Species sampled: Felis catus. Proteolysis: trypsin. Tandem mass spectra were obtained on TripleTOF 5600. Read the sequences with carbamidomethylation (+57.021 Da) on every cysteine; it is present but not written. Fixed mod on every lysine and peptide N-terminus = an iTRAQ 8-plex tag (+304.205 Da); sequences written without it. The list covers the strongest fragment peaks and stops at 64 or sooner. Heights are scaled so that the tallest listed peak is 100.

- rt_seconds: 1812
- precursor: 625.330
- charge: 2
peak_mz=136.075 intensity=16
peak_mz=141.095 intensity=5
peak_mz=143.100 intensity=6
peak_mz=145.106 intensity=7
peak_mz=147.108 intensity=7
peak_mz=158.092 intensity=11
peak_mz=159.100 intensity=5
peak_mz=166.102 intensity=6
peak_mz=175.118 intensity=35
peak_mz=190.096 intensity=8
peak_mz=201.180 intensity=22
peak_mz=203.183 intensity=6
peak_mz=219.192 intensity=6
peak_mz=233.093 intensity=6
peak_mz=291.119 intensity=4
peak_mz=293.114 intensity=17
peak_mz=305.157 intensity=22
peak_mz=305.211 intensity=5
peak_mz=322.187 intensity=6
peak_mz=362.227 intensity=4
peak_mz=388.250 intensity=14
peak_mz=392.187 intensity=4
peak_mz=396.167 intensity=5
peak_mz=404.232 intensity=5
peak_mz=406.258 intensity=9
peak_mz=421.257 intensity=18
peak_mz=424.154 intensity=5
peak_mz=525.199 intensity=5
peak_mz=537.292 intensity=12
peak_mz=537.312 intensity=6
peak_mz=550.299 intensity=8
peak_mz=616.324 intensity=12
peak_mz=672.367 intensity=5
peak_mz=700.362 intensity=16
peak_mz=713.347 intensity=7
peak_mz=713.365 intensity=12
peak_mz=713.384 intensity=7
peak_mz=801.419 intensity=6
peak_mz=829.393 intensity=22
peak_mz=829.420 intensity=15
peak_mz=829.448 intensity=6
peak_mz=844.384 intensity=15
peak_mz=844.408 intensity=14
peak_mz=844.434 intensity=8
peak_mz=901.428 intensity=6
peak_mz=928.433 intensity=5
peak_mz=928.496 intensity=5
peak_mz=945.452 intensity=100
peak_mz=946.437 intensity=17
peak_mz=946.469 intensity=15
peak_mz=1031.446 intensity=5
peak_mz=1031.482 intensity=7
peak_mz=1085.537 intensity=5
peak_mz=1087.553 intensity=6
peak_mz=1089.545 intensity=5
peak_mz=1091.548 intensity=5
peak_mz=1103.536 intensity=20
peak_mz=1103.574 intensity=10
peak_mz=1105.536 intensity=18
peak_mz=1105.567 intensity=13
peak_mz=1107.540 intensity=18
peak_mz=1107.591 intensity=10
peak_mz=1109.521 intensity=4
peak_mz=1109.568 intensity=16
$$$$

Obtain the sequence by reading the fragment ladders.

With a charge of 2+, the precursor at m/z 625.330 amounts to 1248.645 Da as a neutral molecule.

The y ions, taken from the C-terminus, build up from water plus a proton (19.018):
y1 175.118: +156.100 = R
y2 322.187: +147.069 = F
y3 421.257: +99.070 = V
y4 550.299: +129.042 = E
y5 713.365: +163.066 = Y
y6 844.408: +131.043 = M
Delta (MH+ - last y): 405.24 = T with the terminal +304.21

With a proton (1.007) as the starting point, the b ladder from the N-terminus reads:
b1 406.258: +405.251 = T with the terminal +304.21
b2 537.292: +131.034 = M
b3 700.362: +163.070 = Y
b4 829.393: +129.031 = E
Interval from the last b ion to the full peptide (MH+ less H2O): 402.25 = a gap that this step does not resolve

The matched sequence, TMYEVFR, has a theoretical mass of 1248.648 Da.

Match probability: 99%
Annotated peaks:
175.118 y1
829.393 b4
305.157 y2-NH3
421.257 y3
700.362 b3
136.075 immonium Y
844.408 y6
713.365 y5
537.292 b2
616.324 p-H2O++
158.092 y1-NH3
406.258 b1
550.299 y4
322.187 y2
672.367 a3
404.232 y3-NH3
424.154 internal-MYE
305.211 tag ion